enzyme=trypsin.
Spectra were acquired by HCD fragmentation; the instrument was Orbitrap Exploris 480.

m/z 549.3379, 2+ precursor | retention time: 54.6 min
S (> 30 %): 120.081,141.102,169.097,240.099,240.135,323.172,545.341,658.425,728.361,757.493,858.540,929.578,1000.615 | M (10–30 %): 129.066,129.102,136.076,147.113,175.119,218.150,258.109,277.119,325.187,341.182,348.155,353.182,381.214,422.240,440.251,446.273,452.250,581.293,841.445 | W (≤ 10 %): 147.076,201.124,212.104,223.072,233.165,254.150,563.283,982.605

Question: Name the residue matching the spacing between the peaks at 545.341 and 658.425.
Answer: The match is leucine or isoleucine (L/I): gap 113.084, residue mass 113.084.

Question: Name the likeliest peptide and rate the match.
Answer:
1) PAATVIVATVR - very high, 99%

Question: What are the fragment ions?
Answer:
a_2: 141.102
b_2: 169.097
y_1: 175.119
internal TV: 201.124
b_3: 240.135
b_4-18: 323.172
b_4: 341.182
b_5-18: 422.240
b_5: 440.251
y_4: 446.273
y_5: 545.341
y_6: 658.425
y_7: 757.493
y_8: 858.540
y_9: 929.578
y_10-18: 982.605
y_10: 1000.615

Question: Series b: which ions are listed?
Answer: b2, b3, b4 and b5.